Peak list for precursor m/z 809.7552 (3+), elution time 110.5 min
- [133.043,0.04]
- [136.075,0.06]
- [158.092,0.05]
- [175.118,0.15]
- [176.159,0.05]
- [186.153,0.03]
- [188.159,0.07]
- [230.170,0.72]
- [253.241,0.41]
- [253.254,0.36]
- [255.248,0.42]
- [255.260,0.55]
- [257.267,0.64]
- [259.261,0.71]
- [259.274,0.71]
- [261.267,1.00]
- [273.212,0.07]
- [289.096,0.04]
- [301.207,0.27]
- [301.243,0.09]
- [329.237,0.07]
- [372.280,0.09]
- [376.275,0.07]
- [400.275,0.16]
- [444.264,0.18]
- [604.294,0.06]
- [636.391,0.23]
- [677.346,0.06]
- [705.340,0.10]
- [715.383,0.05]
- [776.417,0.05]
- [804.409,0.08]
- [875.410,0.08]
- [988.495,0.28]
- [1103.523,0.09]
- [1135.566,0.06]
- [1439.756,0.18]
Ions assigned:
y1+ +R: 175.12
y6+: 715.38
y7+ +C[+57.0215]: 875.41
y8+ +I: 988.50
y9+ +D: 1103.52
b1+ +[+229.1629]-V: 329.24
b2+ +D: 444.26
b3+ +C[+57.0215]: 604.29
b4+ +T: 705.34
b5+ +V: 804.41
b8+ +YK[+229.1629]D: 1439.76
y1-NH3+: 158.09
a1+: 301.24
a4+: 677.35
a5+: 776.42
imm. C(cam): 133.04
imm. Y: 136.08
intact tag: 230.17
Peptide call: [+229.1629]-VDC[+57.0215]TVYK[+229.1629]DIC[+57.0215]QANQVR
Probability: 0.99
Molecular formula: C97[13C]8H173N27[15N]2O32S2 | Bond coverage: 10 of 15 | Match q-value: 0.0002 | Protein match: Thioredoxin domain-containing protein 5 (MGAL_10B041593, A0A8B6BT38)

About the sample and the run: The sample analysed here came from Mytilus galloprovincialis. Sample conditions: material: oocytes; multiplexed conditions: seawater control, DMSO 1.5 M, ethylene glycol 1.5 M, each cryoprotectant with flash freezing or monitored slow freezing; fraction: 5. Peptides were generated by digestion with trypsin. The instrument used was LTQ Orbitrap Elite.